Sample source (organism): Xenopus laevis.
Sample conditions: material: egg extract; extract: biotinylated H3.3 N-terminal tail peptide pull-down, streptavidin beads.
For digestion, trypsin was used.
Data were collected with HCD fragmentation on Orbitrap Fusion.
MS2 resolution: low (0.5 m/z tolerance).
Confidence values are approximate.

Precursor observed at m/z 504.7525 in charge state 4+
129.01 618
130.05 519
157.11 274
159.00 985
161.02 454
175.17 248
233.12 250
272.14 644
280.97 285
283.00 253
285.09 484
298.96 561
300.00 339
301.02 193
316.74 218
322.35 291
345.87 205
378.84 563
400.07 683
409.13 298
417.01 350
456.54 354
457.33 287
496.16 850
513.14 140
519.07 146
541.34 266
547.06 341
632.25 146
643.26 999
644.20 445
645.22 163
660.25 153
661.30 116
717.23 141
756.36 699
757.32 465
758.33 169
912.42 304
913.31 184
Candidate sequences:
  FHDFLGNSWGVLFSHPR (very high)
PTMs: none; Mass error: +0.3 ppm; Matched intensity: 60%; Cleavages seen: 12 of 16; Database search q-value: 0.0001; From protein: Peroxiredoxin-6 (prdx6.S, Q7SYQ4); Protein positions: 24-40; Species: Xenopus laevis; Residues the ladder does not order: F1-H2, N7-W9, G10-V11
Explained peaks:
- 175.17: y1
- 272.14: y2
- 409.13: y3
- 496.16: y4
- 643.26: y5
- 322.35: y5(2+)
- 756.36: y6
- 378.84: y6(2+)
- 912.42: y8
- 456.54: y8(2+)
- 285.09: b2
- 400.07: b3
- 547.06: b4
- 660.25: b5
- 717.23: b6
- 157.11: y1-18
- 632.25: a5
- 159.00: immonium W
- 644.20: y5 M+1
- 913.31: y8 M+1